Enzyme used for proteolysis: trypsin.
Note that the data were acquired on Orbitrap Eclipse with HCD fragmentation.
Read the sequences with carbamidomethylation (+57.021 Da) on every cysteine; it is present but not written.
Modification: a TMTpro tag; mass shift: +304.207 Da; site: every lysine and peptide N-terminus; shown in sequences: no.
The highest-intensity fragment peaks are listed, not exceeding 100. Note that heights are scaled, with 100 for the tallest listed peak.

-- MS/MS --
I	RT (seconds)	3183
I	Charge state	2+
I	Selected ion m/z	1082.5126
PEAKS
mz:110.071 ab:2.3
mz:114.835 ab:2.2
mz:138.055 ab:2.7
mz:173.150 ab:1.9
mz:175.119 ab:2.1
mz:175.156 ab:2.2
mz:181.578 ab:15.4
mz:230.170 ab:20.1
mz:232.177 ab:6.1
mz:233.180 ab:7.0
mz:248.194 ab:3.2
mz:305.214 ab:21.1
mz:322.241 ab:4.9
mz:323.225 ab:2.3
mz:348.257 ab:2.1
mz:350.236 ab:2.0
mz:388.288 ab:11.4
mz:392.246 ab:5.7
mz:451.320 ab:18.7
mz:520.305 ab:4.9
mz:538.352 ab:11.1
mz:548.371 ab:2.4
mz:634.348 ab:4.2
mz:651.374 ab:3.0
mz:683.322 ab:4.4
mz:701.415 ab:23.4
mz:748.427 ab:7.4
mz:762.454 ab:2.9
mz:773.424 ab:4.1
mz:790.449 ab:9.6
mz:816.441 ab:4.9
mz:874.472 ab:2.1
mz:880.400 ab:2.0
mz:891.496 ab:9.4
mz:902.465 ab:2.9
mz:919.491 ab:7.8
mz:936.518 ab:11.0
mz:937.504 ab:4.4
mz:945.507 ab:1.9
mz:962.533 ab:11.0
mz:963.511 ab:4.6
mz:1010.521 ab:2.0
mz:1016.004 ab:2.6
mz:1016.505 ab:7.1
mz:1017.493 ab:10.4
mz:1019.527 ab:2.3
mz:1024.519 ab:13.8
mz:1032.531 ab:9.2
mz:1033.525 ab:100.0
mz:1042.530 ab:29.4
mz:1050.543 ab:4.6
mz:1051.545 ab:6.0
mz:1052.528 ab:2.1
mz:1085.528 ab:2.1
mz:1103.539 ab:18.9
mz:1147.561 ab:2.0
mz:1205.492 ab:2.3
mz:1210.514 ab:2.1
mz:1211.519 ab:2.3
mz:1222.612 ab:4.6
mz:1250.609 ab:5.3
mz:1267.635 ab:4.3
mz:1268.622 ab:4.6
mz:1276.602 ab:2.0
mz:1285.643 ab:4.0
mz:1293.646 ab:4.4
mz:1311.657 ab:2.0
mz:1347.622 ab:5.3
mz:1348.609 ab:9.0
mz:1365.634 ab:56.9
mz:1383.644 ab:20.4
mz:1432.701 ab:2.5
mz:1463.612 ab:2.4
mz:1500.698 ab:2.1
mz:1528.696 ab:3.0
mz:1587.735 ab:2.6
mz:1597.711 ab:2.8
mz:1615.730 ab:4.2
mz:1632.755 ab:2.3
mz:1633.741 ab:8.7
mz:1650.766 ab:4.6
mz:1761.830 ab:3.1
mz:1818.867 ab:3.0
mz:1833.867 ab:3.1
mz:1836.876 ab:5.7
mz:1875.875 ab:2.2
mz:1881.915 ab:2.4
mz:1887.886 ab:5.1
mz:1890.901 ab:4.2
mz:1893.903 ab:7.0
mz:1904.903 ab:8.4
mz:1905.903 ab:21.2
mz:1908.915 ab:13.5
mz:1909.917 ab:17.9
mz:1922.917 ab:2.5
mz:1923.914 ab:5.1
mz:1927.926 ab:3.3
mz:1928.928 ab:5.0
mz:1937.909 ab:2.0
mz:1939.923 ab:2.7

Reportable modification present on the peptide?
Yes, namely phosphorylation on S7.

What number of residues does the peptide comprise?
It contains 12 residues.

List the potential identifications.
SQNREDS(+79.97)FDYSK
ID confidence: firm

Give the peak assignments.
cleaved tag 305.214
b1 392.246
y1 451.320
b2 520.305
y2 538.352
b3 634.348
b9-H3PO4++ 683.322
y3 701.415
a4 762.454
b4-NH3 773.424
b4 790.449
y4 816.441
a5 891.496
b5-NH3 902.465
b5 919.491
y5-H2O 945.507
y5 963.511
b6-H2O 1016.505
b6-NH3 1017.493
y6-H3PO4 1032.531
prec-H3PO4++ 1033.525
b7-H3PO4 1103.539
y7-H3PO4 1147.561
b8-H3PO4 1250.609
y8-H3PO4 1276.602
b9-H3PO4 1365.634
y9-H3PO4 1432.701
b9 1463.612
b10-H3PO4 1528.696
b11-H3PO4 1615.730

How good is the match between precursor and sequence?
The m/z should be 1082.5138 in theory, so the error is -1.1 ppm.